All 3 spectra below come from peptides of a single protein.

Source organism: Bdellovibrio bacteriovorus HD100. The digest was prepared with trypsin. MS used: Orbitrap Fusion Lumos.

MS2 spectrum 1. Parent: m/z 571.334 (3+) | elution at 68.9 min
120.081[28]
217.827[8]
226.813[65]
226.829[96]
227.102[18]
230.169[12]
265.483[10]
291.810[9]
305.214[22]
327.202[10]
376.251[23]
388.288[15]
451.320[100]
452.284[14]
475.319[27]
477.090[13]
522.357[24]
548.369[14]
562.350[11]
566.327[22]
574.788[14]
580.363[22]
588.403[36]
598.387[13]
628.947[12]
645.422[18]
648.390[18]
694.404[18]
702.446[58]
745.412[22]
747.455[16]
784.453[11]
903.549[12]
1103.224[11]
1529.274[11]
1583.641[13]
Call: [TMTpro]-AVLNPEGFEK[TMTpro]
Confidence in the match: 99%
Fragment annotation:
- Imm-F, 120.081
- intact tag, 305.214
- internal VLN, 327.202
- b1, 376.251
- y1, 451.320
- b2, 475.319
- y2-H2O, 562.350
- y2, 580.363
- b3, 588.403
- b4, 702.446
- y4, 784.453

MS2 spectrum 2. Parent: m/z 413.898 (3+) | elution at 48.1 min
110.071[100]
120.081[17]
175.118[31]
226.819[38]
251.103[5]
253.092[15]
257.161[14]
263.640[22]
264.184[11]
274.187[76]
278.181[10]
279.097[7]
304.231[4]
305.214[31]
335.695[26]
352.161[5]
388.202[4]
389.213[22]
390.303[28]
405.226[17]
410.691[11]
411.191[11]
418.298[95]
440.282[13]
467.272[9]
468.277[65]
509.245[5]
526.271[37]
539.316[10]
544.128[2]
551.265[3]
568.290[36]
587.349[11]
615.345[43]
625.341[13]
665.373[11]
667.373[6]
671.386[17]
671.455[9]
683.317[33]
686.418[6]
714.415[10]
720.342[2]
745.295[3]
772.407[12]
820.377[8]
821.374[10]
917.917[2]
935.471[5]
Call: [TMTpro]-YFVHDVR
Confidence in the match: 99%
Fragment annotation:
- Imm-H, 110.071
- Imm-F, 120.081
- y1, 175.118
- internal HD, 253.092
- y2-NH3, 257.161
- y4^2, 263.640
- y2, 274.187
- intact tag, 305.214
- internal VHD, 352.161
- y3, 389.213
- a1, 440.282
- b1, 468.277
- y4-NH3, 509.245
- y4, 526.271
- a2, 587.349
- b2, 615.345
- y5, 625.341
- a3, 686.418
- b3, 714.415
- y6, 772.407

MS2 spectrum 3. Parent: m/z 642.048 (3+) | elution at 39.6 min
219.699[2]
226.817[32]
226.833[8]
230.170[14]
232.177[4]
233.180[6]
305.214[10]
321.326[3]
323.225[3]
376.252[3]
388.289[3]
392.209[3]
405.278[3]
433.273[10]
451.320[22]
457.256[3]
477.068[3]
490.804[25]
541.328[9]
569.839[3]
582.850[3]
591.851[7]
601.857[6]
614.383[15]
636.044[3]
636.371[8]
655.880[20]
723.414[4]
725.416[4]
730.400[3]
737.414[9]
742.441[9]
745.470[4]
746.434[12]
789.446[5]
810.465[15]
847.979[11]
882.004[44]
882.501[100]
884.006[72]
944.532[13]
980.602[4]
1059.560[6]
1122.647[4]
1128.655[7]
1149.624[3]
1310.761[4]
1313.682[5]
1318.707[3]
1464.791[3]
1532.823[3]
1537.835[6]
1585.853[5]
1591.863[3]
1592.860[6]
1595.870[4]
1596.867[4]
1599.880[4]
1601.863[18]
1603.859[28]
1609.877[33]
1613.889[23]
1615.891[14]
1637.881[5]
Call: [TMTpro]-QK[TMTpro]DTTQYK[TMTpro]
Confidence in the match: 99%
Fragment annotation:
- intact tag, 305.214
- a1, 405.278
- b1, 433.273
- y1, 451.320
- b3^2, 490.804
- b4^2, 541.328
- b5-H2O^2, 582.850
- b5^2, 591.851
- y2, 614.383
- p-H2O^3, 636.044
- p-NH3^3, 636.371
- b6^2, 655.880
- y3-NH3, 725.416
- b7^2, 737.414
- y3, 742.441
- y7^2, 746.434
- y5, 944.532
- b3, 980.602
- y6, 1059.560
- b6, 1310.761

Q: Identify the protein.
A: Fumarate hydratase class I (fumB, Q6ML67).

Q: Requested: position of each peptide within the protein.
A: QKDTTQYK (85-92), AVLNPEGFEK (271-280), YFVHDVR (363-369).

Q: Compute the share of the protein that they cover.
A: Coverage 4% (25/611 residues).